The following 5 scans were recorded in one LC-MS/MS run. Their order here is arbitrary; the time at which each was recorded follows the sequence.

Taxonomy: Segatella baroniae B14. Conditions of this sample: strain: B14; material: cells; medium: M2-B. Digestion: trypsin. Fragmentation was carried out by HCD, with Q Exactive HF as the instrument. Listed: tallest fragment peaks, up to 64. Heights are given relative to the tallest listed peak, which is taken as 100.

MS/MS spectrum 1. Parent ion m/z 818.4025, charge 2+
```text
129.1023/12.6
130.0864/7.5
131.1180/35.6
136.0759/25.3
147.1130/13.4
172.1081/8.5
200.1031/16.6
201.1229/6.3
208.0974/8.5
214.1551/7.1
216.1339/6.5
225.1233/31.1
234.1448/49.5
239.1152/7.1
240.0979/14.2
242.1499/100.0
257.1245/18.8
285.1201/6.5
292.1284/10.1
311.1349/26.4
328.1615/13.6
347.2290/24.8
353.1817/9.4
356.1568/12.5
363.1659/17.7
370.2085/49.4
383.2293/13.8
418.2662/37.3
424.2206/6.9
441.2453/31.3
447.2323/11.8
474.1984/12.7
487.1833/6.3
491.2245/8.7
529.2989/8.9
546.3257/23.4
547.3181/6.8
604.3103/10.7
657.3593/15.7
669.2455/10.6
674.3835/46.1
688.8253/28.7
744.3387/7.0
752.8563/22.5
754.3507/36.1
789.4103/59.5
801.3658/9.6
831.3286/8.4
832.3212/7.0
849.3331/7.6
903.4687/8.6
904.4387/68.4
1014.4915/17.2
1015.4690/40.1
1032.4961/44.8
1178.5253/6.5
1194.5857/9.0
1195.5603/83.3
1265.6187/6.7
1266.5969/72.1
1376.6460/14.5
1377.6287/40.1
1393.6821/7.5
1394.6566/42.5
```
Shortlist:
1. IQQAYQDN(+0.98)QQALSK: 99%
Matched peaks:
242.1499 b2
1195.5603 y10
1266.5969 y11
904.4387 y8
789.4103 y7
234.1448 y2
370.2085 b3
674.3835 y6
1032.4961 y9
1394.6566 y12
1377.6287 y12-NH3
1015.4690 y9-NH3
418.2662 y4
441.2453 b4
225.1233 b2-NH3
688.8253 y12-H2O²⁺
136.0759 immonium Y
347.2290 y3
546.3257 y5
752.8563 y13-H2O²⁺
257.1245 internal-QQ
363.1659 internal-QAY
1014.4915 y9-H2O
200.1031 internal-QA
657.3593 y6-NH3
1376.6460 y12-H2O
328.1615 internal-QQA
147.1130 y1
129.1023 y1-H2O
604.3103 b5
292.1284 internal-YQ
353.1817 b3-NH3
529.2989 y5-NH3
491.2245 internal-QQAY
172.1081 internal-QA-CO
130.0864 y1-NH3
214.1551 a2
424.2206 b4-NH3
216.1339 y2-H2O
1178.5253 y10-NH3
201.1229 internal-LS
Recorded at 37.8 min

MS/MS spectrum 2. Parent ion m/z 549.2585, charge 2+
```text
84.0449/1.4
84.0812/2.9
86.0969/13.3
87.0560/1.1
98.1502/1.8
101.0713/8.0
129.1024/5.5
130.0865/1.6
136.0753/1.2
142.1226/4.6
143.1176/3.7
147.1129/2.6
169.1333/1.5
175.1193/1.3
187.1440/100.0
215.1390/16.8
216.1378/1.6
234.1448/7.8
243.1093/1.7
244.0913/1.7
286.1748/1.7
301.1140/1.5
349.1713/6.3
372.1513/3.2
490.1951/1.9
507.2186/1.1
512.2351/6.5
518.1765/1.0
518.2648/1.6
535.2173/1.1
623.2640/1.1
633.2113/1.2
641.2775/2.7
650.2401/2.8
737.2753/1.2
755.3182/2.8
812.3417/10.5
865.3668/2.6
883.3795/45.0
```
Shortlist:
1. TIAGNEYDSK: 99%
Matched peaks:
187.1440 a2
883.3795 y8
215.1390 b2
86.0969 immonium L/I
812.3417 y7
234.1448 y2
512.2351 y4
349.1713 y3
129.1024 y1-H2O
372.1513 internal-AGNE
84.0812 immonium K-NH3
755.3182 y6
641.2775 y5
865.3668 y8-H2O
147.1129 y1
286.1748 b3
244.0913 internal-NE
243.1093 internal-AGN
130.0865 y1-NH3
301.1140 internal-GNE
84.0449 immonium E-H2O
136.0753 immonium Y
87.0560 immonium N
623.2640 y5-H2O
Recorded at 30.6 min

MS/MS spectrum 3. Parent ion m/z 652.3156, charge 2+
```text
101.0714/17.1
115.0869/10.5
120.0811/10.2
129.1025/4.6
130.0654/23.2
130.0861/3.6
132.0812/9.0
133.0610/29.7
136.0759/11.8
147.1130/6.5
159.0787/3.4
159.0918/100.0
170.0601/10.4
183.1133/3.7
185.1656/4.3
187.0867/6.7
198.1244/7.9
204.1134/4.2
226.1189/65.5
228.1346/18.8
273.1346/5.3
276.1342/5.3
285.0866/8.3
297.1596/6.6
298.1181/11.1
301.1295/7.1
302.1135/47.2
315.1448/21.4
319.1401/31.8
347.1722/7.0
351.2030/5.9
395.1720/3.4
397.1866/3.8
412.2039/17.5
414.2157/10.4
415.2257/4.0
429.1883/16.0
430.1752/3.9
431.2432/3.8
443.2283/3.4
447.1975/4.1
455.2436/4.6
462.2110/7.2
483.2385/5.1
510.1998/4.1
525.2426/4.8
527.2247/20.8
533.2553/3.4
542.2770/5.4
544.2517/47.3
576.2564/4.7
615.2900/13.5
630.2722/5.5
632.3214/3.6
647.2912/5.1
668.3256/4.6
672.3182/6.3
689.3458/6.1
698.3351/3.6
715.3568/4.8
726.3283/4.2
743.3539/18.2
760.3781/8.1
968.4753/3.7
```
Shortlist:
1. LNWQFAPQWN: 99%
Matched peaks:
159.0918 immonium W
226.1189 internal-PQ
544.2517 y4
302.1135 y2-NH3
319.1401 y2
133.0610 y1
315.1448 internal-WQ
527.2247 y4-NH3
228.1346 b2
743.3539 b6-NH3
101.0714 immonium Q
429.1883 y3-H2O
615.2900 y5
414.2157 b3
120.0811 immonium F
760.3781 b6
198.1244 internal-PQ-CO
462.2110 internal-WQF
301.1295 y2-H2O
347.1722 internal-QFA
672.3182 b5-NH3
689.3458 b5
542.2770 b4
276.1342 internal-QF
483.2385 internal-APQW
525.2426 b4-NH3
576.2564 internal-NWQF
447.1975 y3
430.1752 y3-NH3
397.1866 b3-NH3
533.2553 internal-WQFA
Recorded at 79.0 min

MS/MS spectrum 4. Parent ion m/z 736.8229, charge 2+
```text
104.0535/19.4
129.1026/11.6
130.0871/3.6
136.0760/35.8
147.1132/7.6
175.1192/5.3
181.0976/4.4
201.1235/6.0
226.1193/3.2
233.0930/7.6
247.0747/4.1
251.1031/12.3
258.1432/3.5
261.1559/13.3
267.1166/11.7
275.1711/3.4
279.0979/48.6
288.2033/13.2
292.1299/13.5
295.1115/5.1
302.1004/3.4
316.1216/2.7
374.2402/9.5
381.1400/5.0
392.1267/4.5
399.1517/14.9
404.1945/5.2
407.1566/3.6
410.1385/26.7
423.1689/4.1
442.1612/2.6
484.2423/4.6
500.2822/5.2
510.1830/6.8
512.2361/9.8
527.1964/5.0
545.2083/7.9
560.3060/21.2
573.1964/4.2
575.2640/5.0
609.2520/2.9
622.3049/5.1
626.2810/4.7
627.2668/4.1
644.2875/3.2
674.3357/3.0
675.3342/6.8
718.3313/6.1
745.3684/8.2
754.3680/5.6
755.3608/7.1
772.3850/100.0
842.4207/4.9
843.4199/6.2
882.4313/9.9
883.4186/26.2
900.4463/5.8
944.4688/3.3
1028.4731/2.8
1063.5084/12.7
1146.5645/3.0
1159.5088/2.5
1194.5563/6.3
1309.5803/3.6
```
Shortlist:
1. YDMYQPN(+0.98)GEINK: 99%
Matched peaks:
772.3850 y7
279.0979 b2
136.0760 immonium Y
410.1385 b3
883.4186 y8-NH3
560.3060 y5
104.0535 immonium M
399.1517 internal-PN(+0.98)GE
292.1299 internal-YQ
261.1559 y2
1063.5084 y9
251.1031 a2
267.1166 internal-MY-CO
129.1026 y1-H2O
882.4313 y8-H2O
512.2361 internal-PN(+0.98)GEI
374.2402 y3
147.1132 y1
755.3608 y7-NH3
675.3342 y6
1194.5563 y10
900.4463 y8
754.3680 y7-H2O
295.1115 internal-MY
626.2810 internal-PN(+0.98)GEIN
392.1267 b3-H2O
247.0747 internal-DM
423.1689 internal-MYQ
130.0871 y1-NH3
1309.5803 y11
302.1004 internal-N(+0.98)GE
226.1193 internal-QP
Recorded at 49.1 min

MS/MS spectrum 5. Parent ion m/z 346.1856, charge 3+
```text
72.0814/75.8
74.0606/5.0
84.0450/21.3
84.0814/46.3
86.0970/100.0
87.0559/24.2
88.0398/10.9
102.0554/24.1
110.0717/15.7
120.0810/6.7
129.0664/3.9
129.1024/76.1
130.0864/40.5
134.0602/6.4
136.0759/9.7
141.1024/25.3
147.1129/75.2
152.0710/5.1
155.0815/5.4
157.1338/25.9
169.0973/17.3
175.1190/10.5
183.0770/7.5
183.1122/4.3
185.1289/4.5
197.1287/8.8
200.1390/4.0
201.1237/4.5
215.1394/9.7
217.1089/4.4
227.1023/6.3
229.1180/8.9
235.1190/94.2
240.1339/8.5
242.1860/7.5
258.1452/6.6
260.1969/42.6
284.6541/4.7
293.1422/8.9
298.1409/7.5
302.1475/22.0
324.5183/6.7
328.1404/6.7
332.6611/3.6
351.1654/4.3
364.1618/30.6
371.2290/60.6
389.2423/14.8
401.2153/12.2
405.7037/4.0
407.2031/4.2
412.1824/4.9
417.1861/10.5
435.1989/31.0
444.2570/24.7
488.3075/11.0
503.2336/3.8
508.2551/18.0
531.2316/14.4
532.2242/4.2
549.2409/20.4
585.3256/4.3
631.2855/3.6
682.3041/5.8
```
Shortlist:
1. HPEANVEIK: 99%
Matched peaks:
86.0970 immonium L/I
235.1190 b2
129.1024 y1-H2O
72.0814 immonium V
147.1129 y1
371.2290 y3-H2O
84.0814 immonium K-NH3
260.1969 y2
130.0864 y1-NH3
435.1989 b4
364.1618 b3
87.0559 immonium N
102.0554 immonium E
84.0450 immonium E-H2O
549.2409 b5
110.0717 immonium H
389.2423 y3
531.2316 b5-H2O
488.3075 y4
417.1861 b4-H2O
229.1180 internal-VE
298.1409 internal-PEA
242.1860 y2-H2O
227.1023 internal-PE
74.0606 y1²⁺
412.1824 internal-PEAN
201.1237 internal-VE-CO
217.1089 b2-H2O
585.3256 y5-NH3
407.2031 a4
631.2855 b6-NH3
Recorded at 31.3 min